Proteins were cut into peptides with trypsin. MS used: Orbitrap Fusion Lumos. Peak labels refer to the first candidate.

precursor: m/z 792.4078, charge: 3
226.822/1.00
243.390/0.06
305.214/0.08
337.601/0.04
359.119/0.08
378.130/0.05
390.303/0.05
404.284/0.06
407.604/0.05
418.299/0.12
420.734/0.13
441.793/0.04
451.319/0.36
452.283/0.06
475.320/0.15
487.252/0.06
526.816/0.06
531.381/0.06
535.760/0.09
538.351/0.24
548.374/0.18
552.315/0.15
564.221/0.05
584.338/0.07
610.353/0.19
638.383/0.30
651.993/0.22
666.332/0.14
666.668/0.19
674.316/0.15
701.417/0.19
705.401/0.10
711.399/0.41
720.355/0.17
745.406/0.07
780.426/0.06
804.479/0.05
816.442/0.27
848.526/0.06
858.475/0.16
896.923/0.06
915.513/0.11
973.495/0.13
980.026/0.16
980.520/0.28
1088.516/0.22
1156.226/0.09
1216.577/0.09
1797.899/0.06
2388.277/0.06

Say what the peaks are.
y1 = 451.319 | y2 = 538.351 | y3 = 701.417 | y4 = 816.442 | y5 = 915.513 | b1 = 452.283 | b3 = 610.353 | b4 = 711.399 | b5 = 858.475 | b6 = 973.495 | b7 = 1088.516 | b8 = 1216.577 | int(DDQ) = 359.119 | int(FDD) = 378.130 | whole tag = 305.214

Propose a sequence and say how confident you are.
[TMTpro]-FSATFDDQMLVDYSK[TMTpro]
How sure: confident